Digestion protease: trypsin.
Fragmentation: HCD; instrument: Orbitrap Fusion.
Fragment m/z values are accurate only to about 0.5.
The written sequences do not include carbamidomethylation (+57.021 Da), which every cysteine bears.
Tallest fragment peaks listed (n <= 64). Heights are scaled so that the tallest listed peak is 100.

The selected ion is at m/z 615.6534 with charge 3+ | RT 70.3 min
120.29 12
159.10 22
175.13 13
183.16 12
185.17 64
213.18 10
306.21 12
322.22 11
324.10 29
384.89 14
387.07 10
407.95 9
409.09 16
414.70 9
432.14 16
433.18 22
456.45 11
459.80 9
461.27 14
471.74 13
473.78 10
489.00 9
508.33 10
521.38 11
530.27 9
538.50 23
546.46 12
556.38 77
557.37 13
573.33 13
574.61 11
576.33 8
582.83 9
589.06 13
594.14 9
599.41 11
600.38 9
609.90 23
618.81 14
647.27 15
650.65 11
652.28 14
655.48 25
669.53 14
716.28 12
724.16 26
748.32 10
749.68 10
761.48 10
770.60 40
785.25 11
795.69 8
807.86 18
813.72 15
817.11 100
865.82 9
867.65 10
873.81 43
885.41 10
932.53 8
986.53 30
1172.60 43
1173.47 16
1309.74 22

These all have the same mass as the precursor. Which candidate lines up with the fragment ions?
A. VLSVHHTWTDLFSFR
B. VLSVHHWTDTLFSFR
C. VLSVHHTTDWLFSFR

B, sequence VLSVHHWTDTLFSFR.

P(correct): 0.99
Peak identities:
* 175.13 = y1 +R
* 322.22 = y2 +F
* 556.38 = y4 +FS
* 669.53 = y5 +L
* 770.60 = y6 +T
* 885.41 = y7 +D
* 986.53 = y8 +T
* 1172.60 = y9 +W
* 1309.74 = y10 +H
* 724.16 = y11^2 +H
* 817.11 = y13^2 +SV
* 873.81 = y14^2 +L
* 582.83 = y14^3
* 213.18 = b2 +VL
* 538.50 = b9^2
* 589.06 = b10^2 +T
* 185.17 = a2
* 655.48 = y10^2 or b6-18
* 609.90 = precursor-18^3
* 120.29 = imm(F)
* 159.10 = imm(W)
* 557.37 = y4 isotope
* 1173.47 = y9 isotope